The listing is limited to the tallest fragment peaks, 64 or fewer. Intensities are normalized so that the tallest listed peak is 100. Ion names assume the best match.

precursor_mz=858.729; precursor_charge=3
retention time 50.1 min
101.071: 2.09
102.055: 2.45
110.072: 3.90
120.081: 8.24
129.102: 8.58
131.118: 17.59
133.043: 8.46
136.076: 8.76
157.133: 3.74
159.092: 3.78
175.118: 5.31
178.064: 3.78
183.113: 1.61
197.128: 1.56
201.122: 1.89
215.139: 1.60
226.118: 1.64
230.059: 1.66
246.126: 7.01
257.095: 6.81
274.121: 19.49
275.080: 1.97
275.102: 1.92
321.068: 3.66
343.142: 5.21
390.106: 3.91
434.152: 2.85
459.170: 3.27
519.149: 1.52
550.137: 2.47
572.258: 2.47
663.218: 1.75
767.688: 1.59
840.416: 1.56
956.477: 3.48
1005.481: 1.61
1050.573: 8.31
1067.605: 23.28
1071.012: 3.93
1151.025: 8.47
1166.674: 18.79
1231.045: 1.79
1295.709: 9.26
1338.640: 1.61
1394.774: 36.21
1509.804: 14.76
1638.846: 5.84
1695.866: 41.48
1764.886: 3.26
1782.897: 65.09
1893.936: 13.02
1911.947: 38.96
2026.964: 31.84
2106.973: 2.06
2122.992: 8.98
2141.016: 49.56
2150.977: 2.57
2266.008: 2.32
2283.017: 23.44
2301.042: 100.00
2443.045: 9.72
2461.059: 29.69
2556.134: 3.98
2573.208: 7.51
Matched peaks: {"175.118": "y(1) +R", "1067.605": "y(8)", "1166.674": "y(9) +V", "1295.709": "y(10) +E", "1394.774": "y(11) +V", "1509.804": "y(12) +D", "1638.846": "y(13) +E", "1695.866": "y(14) +G", "1782.897": "y(15) +S", "1911.947": "y(16) +E", "956.477": "y(16)^2", "2026.964": "y(17) +D", "2141.016": "y(18) +N", "1071.012": "y(18)^2", "2301.042": "y(19) +C[+57.0215]", "1151.025": "y(19)^2", "767.688": "y(19)^3", "2461.059": "y(20) +C[+57.0215]", "1231.045": "y(20)^2", "274.121": "b(2) +LC[+57.0215]", "434.152": "b(3) +C[+57.0215]", "663.218": "b(5) +ND", "1050.573": "y(8)-NH3", "1764.886": "y(15)-H2O", "1893.936": "y(16)-H2O", "1005.481": "y(17)-NH3^2", "2122.992": "y(18)-H2O", "2283.017": "y(19)-H2O", "2443.045": "y(20)-H2O", "246.126": "a(2)", "197.128": "internal VP", "215.139": "internal TI", "275.080": "internal C[+57.0215]N", "321.068": "internal C[+57.0215]C[+57.0215]", "390.106": "internal C[+57.0215]ND", "519.149": "internal C[+57.0215]NDE", "550.137": "internal C[+57.0215]C[+57.0215]ND", "102.055": "imm. E", "133.043": "imm. C(cam)", "136.076": "imm. Y"}
Candidate peptides:
#1 LC[+57.0215]C[+57.0215]NDESGEDVEVPYVRYTIR - 99%
Matched intensity: 86% | Bonds covered: 14 of 20 | Precursor neutral mass: 2573.165 Da | Residues whose order the peaks leave open: P14-I20

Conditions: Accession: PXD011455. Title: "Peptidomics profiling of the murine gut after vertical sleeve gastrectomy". Derived from Mus musculus. Recorded for this sample: extract: 80% acetonitrile supernatant, HLB solid phase extraction, reduced and alkylated peptides. The peptides were analyzed without enzymatic digestion. Instrument for these spectra: Q Exactive.